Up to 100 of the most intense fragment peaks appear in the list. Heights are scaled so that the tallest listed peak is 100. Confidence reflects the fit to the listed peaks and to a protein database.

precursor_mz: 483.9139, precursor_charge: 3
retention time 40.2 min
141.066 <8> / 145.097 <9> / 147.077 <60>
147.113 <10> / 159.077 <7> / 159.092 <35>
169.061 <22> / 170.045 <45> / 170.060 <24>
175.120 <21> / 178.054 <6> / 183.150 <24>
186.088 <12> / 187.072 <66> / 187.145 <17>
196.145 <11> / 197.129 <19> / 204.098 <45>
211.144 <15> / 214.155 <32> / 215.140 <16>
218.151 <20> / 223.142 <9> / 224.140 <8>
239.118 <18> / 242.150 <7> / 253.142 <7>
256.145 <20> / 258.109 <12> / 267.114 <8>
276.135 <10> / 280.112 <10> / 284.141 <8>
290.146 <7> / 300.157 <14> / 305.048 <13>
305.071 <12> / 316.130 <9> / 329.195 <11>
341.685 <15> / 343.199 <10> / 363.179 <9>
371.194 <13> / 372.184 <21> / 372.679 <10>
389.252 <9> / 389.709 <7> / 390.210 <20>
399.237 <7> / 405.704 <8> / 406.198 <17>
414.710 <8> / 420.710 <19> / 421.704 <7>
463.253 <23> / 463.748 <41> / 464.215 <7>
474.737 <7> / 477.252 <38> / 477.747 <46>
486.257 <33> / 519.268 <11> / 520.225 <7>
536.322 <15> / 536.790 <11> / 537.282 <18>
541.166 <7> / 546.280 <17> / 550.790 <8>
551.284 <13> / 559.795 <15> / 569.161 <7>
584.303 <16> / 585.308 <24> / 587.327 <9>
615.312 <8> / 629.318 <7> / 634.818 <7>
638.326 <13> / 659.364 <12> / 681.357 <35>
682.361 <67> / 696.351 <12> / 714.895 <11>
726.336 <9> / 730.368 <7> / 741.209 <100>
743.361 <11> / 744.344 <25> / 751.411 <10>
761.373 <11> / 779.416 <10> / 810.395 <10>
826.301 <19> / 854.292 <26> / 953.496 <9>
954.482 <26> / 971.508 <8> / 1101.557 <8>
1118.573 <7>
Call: QITGHHSPLFQGQ, probability 99%
Mods: none; Theoretical neutral mass: 1448.7161 Da; Share of listed intensity explained: 34%; Cleavages seen: 8 of 12; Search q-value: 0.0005; Protein match: Chitinase-3-like protein 1 (Chi3l1, Q61362); Residues: 223-235; Peptide ends: one end was not made by the enzyme
Marked peaks:
y1	147.077
y2-H2O	186.088
y2-NH3	187.072
y2	204.098
a2	214.155
b2-H2O	224.140
b2	242.150
b3	343.199
b7-H2O^2	372.184
b7-NH3^2	372.679
b8-H2O^2	420.710
b9-H2O^2	477.252
b9-NH3^2	477.747
b9^2	486.257
b5-H2O	519.268
b5	537.282
b10-H2O^2	550.790
b10-NH3^2	551.284
b10^2	559.795
b11-NH3^2	615.312
b7-H2O	743.361
b7-NH3	744.344
b7	761.373
b9-H2O	953.496
b9-NH3	954.482
b9	971.508
b10-NH3	1101.557
b10	1118.573

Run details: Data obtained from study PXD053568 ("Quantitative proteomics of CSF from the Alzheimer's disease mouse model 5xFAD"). organism=Mus musculus. The sample: material: cerebrospinal fluid. Digestion: trypsin. Instrument: Q Exactive HF (fragmentation by HCD).